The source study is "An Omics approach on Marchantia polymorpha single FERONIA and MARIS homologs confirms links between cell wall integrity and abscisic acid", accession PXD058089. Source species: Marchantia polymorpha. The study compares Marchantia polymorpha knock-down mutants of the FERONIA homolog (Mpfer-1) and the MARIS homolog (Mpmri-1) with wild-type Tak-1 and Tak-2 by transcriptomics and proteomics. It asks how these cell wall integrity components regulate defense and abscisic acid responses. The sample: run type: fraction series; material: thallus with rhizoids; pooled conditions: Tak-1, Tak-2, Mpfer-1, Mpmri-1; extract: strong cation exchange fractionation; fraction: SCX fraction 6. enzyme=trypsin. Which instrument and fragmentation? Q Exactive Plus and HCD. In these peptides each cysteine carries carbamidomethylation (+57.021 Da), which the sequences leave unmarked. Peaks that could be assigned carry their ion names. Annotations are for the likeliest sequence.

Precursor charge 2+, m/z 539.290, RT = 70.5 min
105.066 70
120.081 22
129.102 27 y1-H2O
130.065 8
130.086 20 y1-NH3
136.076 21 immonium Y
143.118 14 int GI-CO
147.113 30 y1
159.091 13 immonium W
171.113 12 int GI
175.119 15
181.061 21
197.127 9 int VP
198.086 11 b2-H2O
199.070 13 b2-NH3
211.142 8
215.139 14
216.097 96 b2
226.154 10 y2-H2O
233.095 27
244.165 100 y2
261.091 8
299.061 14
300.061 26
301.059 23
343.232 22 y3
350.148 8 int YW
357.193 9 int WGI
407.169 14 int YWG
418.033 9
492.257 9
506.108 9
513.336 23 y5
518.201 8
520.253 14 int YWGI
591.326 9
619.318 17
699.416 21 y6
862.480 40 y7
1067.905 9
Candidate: SQYWGIVPK
Conf.: very strong, 99%
Other candidates: none found
PTMs: none | Chemical formula: C52H76N12O13 | Monoisotopic mass: 1076.5655 Da | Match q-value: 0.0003 | Protein: Ubiquinol oxidase (AXG93_4620s1360, A0A176VYI1) | Order taken from the database: S1-Q2, G5-I6